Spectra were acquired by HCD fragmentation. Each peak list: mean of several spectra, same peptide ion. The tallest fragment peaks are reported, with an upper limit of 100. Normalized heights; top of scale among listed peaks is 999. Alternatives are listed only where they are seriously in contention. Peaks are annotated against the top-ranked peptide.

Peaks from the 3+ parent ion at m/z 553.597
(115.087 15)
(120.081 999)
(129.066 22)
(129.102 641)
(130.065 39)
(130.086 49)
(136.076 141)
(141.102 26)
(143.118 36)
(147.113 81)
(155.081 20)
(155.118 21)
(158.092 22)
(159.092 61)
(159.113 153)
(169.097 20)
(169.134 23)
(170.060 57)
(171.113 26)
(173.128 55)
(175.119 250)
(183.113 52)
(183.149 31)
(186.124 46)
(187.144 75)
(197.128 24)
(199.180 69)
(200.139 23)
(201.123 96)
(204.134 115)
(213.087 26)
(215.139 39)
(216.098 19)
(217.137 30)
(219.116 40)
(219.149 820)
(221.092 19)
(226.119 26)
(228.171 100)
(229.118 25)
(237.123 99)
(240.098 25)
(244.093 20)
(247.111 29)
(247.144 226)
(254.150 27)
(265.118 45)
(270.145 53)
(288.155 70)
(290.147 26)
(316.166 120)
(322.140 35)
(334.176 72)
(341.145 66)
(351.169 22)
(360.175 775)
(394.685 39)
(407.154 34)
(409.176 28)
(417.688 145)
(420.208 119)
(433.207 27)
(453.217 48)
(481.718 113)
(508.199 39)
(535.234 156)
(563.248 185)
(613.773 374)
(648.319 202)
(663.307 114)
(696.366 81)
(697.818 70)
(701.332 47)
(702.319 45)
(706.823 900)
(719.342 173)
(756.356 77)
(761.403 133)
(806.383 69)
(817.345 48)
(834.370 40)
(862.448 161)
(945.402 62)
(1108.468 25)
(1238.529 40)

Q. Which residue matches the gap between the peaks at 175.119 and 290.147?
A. Observed difference: 115.028. Matching residue: aspartate (D). Residue mass: 115.027.

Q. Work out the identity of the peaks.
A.
  175.12 y1 +R
  290.15 y2 +D
  719.34 y6
  360.18 y6++
  834.37 y7 +N[Deamidated]
  417.69 y7++
  481.72 y9++ +GA
  563.25 y10++ +Y
  613.77 y11++ +T
  663.31 y12++ +V
  706.82 y13++ +S
  756.36 y14++ +V
  247.14 b2 +FV
  334.18 b3 +S
  158.09 y1-NH3
  701.33 y6-H2O
  702.32 y6-NH3
  351.17 y6-H2O++
  817.35 y7-NH3
  409.18 y7-NH3++
  945.40 y9-NH3
  1108.47 y10-NH3
  697.82 y13-H2O++
  316.17 b3-H2O
  219.15 a2
  129.07 int(GA)
  173.13 int(VT-CO)
  183.11 int(VT-H2O)
  201.12 int(VT)
  221.09 int(YG)
  237.12 int(TY-CO)
  244.09 int(GAN[Deamidated])
  247.11 int(TY-H2O)
  265.12 int(TY)
  270.15 int(SVT-H2O)
  288.16 int(SVT)
  322.14 int(TYG)
  407.15 int(YGAN[Deamidated])
  120.08 immonium F
  136.08 immonium Y

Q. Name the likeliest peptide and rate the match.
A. FVSVTYGAN[Deamidated]SGERDR (prob. 99%)

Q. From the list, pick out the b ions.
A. b2 and b3.

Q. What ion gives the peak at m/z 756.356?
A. Peak m/z 756.356 -> y14++: the last 14 residues (VSVTYGANSGERDR), charge 2+.